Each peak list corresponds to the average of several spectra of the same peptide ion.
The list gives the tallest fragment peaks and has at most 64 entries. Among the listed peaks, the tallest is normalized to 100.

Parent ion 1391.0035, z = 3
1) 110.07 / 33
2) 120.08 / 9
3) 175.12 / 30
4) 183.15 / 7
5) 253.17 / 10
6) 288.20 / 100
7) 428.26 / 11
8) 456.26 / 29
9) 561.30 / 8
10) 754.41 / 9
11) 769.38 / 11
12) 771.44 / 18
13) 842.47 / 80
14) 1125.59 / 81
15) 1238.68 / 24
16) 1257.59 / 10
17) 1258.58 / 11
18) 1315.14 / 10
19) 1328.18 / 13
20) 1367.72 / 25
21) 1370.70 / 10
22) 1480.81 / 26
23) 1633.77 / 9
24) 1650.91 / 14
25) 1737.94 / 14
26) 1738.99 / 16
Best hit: LRGEPSEGM(+15.99)LC(+57.02)SFSELGISDDHSGIIELPADAPIGTDIR, 0.90
PTMs: oxidation on M9 and carbamidomethylation on C11
Calculated mass: 4169.9885 Da
Bonds covered: 13 of 38
Protein's organism: Escherichia coli
Peak assignments:
110.07,imm H
120.08,imm F
175.12,y1
253.17,b2-NH3
288.20,y2
428.26,a4
456.26,b4
561.30,y5
754.41,y7-NH3
769.38,b7
771.44,y7
842.47,y8
1125.59,y11
1238.68,y12
1367.72,y13
1480.81,y14
1650.91,y16
1737.94,y17

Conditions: Organism of origin: Escherichia coli. Ion dissociation was performed by HCD.